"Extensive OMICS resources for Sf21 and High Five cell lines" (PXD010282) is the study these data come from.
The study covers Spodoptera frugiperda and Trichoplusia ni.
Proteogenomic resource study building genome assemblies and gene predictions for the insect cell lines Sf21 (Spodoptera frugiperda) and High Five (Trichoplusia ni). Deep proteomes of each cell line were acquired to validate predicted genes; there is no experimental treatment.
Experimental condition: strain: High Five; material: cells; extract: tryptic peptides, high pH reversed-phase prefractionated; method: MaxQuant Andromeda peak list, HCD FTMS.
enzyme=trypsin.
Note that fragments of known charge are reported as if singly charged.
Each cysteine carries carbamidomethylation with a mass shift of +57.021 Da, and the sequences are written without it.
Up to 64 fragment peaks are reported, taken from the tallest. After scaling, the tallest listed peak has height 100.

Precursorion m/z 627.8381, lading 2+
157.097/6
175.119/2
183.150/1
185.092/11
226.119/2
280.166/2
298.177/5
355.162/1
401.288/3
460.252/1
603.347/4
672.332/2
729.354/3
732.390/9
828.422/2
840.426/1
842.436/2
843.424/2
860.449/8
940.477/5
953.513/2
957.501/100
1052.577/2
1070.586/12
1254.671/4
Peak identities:
m/z 175.119: y1
m/z 401.288: y3
m/z 603.347: y5
m/z 732.390: y6
m/z 860.449: y7
m/z 957.501: y8
m/z 1070.586: y9
m/z 185.092: b2
m/z 298.177: b3
m/z 842.436: y7-H2O
m/z 843.424: y7-NH3
m/z 940.477: y8-NH3
m/z 1052.577: y9-H2O
m/z 280.166: b3-H2O
m/z 157.097: a2
m/z 1254.671: p
m/z 226.119: internal-PQ
m/z 355.162: internal-PQE
Best match: SPLPQESDLLR
How sure: 0.99
Modifications: none
Calculated monoisotopic mass: 1253.6616 Da
Error: +0.1 ppm
Explained intensity: 93%
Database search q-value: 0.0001
Protein: Microtubule-associated protein 1A-like (LOC113508695, A0A7E5X2Y6)
Position in protein: 1223-1233
Protein's organism: Trichoplusia ni
Order not shown by the fragments: S1-P2, S7-D8